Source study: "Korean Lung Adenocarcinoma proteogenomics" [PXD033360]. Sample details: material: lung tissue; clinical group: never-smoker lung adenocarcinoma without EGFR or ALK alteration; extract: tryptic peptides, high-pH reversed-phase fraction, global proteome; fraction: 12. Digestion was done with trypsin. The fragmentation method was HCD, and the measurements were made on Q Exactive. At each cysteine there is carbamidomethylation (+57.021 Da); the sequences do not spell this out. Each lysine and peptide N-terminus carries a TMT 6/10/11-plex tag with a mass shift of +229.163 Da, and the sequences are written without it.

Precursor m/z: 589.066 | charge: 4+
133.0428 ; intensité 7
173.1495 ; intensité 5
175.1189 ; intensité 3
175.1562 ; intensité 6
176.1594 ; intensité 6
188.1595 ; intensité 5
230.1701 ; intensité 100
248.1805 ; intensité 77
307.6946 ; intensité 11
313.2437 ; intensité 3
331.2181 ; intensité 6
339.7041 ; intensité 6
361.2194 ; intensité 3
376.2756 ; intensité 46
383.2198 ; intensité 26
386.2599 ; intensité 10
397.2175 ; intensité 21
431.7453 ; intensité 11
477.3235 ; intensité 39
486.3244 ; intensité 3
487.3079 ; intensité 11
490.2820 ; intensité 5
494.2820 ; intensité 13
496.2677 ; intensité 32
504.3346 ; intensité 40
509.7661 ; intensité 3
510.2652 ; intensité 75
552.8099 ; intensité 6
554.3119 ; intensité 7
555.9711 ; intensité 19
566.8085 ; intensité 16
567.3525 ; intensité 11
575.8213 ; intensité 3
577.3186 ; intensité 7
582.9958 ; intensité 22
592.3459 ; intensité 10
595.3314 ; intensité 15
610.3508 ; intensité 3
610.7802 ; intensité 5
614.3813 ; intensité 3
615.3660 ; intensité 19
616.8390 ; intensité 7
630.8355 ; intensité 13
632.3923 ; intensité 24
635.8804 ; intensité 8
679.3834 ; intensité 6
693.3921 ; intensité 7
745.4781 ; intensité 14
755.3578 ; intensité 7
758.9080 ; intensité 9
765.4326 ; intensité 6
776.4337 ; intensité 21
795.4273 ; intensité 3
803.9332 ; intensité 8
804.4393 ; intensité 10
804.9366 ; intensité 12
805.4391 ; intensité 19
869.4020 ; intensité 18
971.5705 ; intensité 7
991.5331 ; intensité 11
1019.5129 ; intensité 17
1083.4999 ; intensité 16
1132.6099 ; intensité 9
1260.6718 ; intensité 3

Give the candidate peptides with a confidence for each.
* TYTCNVDHKPSN[Deamidated]TK (confidence 0.99)

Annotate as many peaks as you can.
ion	m/z
imm(C(cam))	133.04
intact tag	230.17
b1	331.22
y1	376.28
y2	477.32
b2	494.28
y6²⁺	567.35
b3-H2O	577.32
y3	592.35
b3	595.33
int DHK	610.35
b8²⁺	610.78
y7²⁺	635.88
y4	679.38
y8²⁺	693.39
b4	755.36
y5	776.43
b5	869.40
b7	1083.50

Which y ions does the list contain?
y1, y2, y3, y4, y5, y6, y7 and y8.

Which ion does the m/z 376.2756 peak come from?
The ion y1 gives the peak at m/z 376.2756; it corresponds to the last residue (K), charge 1+.

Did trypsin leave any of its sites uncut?
None present.